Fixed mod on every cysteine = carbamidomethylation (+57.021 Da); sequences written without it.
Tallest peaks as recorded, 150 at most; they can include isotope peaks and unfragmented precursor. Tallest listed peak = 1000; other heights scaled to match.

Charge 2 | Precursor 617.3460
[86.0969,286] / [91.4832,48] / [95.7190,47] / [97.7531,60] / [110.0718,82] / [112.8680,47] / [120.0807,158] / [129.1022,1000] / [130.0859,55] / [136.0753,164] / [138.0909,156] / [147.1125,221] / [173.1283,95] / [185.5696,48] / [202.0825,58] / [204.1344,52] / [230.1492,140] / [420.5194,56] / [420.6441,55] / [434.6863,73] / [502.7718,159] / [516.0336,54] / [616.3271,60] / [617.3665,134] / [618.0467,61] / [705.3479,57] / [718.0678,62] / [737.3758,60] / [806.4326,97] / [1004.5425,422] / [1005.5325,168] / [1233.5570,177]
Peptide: TKPTLENFVGK, probability 90%
Modified residues: none; Molecular formula: C56H92N14O17; Monoisotopic mass: 1232.6765 Da; Intensity explained: 59%; Bond coverage: 4 of 10; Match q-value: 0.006; Source protein: alpha-L-rhamnosidase (Fjoh_4080, A5FCI1); Position in protein: 444-454; Organism: Flavobacterium johnsoniae; Order not shown by the fragments: T1-K2, P3-T4, L5-V9
Peak assignments: 129.1022 y1-H2O; 1004.5425 y9; 86.0969 imm L/I; 147.1125 y1; 502.7718 y9 2+; 120.0807 imm F; 230.1492 b2; 806.4326 y7; 130.0859 y1-NH3; 204.1344 y2

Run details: Derived from Flavobacterium johnsoniae. The sample: strain: CJ1827 (streptomycin-resistant derivative of ATCC 17061); material: cell lysate; medium: Casitone Yeast Extract (CYE); extract: anti-GFP co-immunoprecipitation after DSSO cross-linking. Digestion was done with trypsin. For these measurements the instrument was Q Exactive Plus. These are deconvoluted peaks, so an ion of higher charge, the precursor included, can appear at its 1+ m/z.